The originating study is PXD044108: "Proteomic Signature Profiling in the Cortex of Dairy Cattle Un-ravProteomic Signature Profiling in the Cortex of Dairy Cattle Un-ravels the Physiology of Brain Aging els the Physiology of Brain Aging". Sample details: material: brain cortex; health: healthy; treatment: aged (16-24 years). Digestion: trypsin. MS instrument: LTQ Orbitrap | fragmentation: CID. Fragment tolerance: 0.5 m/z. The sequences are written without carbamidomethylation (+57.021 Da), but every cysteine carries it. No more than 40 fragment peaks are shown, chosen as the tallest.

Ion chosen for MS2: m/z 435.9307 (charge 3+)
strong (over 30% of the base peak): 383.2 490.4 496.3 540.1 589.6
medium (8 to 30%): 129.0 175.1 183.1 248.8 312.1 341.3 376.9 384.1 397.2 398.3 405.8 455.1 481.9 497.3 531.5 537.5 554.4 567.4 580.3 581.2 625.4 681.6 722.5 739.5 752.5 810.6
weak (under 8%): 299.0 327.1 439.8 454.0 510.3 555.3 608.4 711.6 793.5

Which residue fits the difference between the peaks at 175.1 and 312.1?
A difference of 137.0 is observed; it matches histidine (H), residue mass 137.1.

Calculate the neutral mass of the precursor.
Neutral mass = 3 × (m/z − 1.00728) = 1304.770 Da.

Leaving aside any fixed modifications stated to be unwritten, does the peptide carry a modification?
No.

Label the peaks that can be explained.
{"175.1": "y1 +R", "312.1": "y2 +H", "383.2": "y3 +A", "496.3": "y4 +L", "248.8": "y4²⁺", "567.4": "y5 +A", "341.3": "y6²⁺ +N", "752.5": "y7 +A", "376.9": "y7²⁺", "455.1": "y9²⁺ +GV", "490.4": "y10²⁺ +A", "540.1": "y11²⁺ +V", "589.6": "y12²⁺ +V", "398.3": "b4", "554.4": "b6 +GV", "625.4": "b7 +A", "739.5": "b8 +N", "810.6": "b9 +A", "405.8": "b9²⁺", "608.4": "b7-NH3", "793.5": "b9-NH3", "384.1": "y3+i", "497.3": "y4+i", "555.3": "b6+i"}

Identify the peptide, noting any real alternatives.
KVVAGVANALAHR, 99%

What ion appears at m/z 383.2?
The identity of the m/z 383.2 peak is y3: the last 3 residues (AHR), charge 1+.

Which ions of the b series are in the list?
b4, b6, b7, b8 and b9.

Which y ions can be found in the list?
y1, y2, y3, y4, y5, y6, y7, y9, y10, y11 and y12.

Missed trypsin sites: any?
Uncut after K1; total 1.